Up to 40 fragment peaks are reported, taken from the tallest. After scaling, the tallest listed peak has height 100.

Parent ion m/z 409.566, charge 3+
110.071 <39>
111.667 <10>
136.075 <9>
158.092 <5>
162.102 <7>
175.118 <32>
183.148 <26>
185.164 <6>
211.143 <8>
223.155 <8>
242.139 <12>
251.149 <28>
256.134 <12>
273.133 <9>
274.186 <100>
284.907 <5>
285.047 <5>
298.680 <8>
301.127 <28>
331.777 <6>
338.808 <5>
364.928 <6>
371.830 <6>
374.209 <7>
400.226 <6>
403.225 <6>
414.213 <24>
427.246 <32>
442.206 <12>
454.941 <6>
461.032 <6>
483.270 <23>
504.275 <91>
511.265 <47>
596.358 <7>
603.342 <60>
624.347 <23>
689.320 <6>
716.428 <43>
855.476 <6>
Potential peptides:
1) PLYHLVTEVR: confident
Elemental formula: C57H91N15O15
Source protein: Prolactin (PRL, P01236)
Location: 122-131
Organism: Homo sapiens
Residues whose order the peaks leave open: P1-L2
Fragment ions: 110.071: imm H, 136.075: imm Y, 158.092: y1-NH3, 175.118: y1, 183.148: a2, 211.143: b2, 223.155: internal HL-CO, 251.149: internal HL, 256.134: b4^2, 273.133: internal YH-CO, 274.186: y2, 301.127: internal YH, 374.209: b3, 403.225: y3, 414.213: internal LYH, 427.246: y7^2, 483.270: a4, 504.275: y4, 511.265: b4, 603.342: y5, 624.347: b5, 716.428: y6

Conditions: The sample material stems from Homo sapiens. The peptide ions were fragmented by HCD.